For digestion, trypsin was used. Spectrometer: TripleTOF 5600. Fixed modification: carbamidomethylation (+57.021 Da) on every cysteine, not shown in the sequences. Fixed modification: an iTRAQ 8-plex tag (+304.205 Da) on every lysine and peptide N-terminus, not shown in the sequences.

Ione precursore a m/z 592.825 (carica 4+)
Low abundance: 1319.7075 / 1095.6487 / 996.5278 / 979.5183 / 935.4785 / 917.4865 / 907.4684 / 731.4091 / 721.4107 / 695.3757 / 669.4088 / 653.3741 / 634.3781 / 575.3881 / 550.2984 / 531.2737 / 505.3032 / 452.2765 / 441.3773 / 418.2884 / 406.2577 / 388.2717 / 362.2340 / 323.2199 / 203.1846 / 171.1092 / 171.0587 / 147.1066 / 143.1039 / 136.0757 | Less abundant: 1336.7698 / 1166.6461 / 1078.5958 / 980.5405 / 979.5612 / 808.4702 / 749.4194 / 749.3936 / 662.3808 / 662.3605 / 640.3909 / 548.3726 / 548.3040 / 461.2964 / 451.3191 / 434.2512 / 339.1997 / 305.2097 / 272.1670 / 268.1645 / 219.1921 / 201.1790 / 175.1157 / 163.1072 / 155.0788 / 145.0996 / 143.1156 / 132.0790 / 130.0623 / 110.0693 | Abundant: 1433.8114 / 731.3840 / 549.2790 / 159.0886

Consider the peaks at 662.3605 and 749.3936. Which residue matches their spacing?
The observed gap, 87.0331, agrees with the residue mass of serine (S), 87.0320.

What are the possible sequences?
EDLSWPGLAVGNLFHRPR
Certainty: confident, 99%

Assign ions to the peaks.
159.09: Imm-W | 549.28: b2 | 1433.81: y13 | 731.38: b4-18 | 1336.77: y12 | 749.39: b4 | 1166.65: y10 | 155.08: internal-PG | 434.25: b1 | 268.16: internal-PGL | 548.30: y9^2 | 662.36: b3 | 175.12: y1 | 110.07: Imm-H | 339.20: internal-PGLA | 305.21: whole tag | 272.17: y2 | 1078.60: y9-17 | 808.47: y6-17 | 979.52: y8-17 | 935.48: b5 | 695.38: y5-17 | 406.26: a1 | 634.38: a3 | 531.27: b2-18 | 1319.71: y12-17 | 996.53: y8

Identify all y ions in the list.
y1, y2, y8, y9, y10, y12 and y13.

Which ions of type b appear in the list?
b1, b2, b3, b4 and b5.

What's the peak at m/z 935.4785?
The ion b5 accounts for m/z 935.4785: the first 5 residues (EDLSW), charge 1+.